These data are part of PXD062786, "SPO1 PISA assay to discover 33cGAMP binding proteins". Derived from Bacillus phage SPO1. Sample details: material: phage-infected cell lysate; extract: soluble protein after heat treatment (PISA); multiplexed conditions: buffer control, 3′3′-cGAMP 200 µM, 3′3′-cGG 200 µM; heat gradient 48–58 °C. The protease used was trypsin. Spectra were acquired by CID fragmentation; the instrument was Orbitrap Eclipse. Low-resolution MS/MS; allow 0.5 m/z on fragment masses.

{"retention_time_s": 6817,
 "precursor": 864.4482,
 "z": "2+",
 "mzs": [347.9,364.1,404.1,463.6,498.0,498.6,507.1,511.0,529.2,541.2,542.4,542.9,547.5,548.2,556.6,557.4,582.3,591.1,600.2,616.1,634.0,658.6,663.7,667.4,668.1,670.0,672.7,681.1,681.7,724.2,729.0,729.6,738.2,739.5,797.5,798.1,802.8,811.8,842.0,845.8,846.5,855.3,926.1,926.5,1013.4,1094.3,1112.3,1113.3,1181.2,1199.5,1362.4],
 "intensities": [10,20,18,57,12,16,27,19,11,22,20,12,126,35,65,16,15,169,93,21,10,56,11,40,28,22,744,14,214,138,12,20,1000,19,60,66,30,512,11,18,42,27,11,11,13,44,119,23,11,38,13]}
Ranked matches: {"[TMTpro]-VHEQQSVSYLFS": "near certain, 99%"}
Modified residues: a TMTpro tag on the N-terminus
Formula: C72[13C]7H119N17[15N]2O24
Bond coverage: 7 of 11
Order taken from the database: V1-H2, E3-Q4, Q5-V7
Assigned peaks:
b2 541.2
b8-18(2+) 591.1
b8(2+) 600.2
y5 616.1
b9-18(2+) 672.7
b9(2+) 681.7
b10(2+) 738.2
b4 798.1
b11(2+) 811.8
precursor-18(2+) 855.3
b7-18 1094.3
b7 1112.3
b7 M+1 1113.3
b8 1199.5